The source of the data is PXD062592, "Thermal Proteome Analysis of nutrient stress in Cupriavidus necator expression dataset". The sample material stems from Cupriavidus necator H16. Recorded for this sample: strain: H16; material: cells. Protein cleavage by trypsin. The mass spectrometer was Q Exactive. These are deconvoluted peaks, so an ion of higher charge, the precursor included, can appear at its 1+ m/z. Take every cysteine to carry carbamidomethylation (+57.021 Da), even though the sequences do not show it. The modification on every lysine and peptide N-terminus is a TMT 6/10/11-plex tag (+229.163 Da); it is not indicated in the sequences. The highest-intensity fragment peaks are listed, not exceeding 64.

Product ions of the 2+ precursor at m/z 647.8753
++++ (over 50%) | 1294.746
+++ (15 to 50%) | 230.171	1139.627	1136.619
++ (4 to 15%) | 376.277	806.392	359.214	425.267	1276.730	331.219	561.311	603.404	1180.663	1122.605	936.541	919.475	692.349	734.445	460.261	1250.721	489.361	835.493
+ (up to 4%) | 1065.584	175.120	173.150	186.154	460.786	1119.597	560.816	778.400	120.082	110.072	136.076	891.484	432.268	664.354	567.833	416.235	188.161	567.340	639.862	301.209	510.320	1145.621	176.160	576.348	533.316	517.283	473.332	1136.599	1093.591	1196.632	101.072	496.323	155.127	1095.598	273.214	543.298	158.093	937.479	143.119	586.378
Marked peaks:
376.28  y1
489.36  y2
603.40  y3
734.45  y4
835.49  y5
936.54  y6
359.21  b1
460.26  b2
561.31  b3
692.35  b4
806.39  b5
919.48  b6
586.38  y3-NH3
543.30  b3-H2O
331.22  a1
432.27  a2
533.32  a3
664.35  a4
778.40  a5
891.48  a6
1294.75  parent
230.17  cleaved tag
Sequences that fit: {"ETTMNIK": "99%"}
Chemical formula: C50[13C]8H101N11[15N]2O17S | Theoretical neutral mass: 1293.7368 Da | Precursor mass error: -0.6 ppm | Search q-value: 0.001 | Residues whose order the peaks leave open: none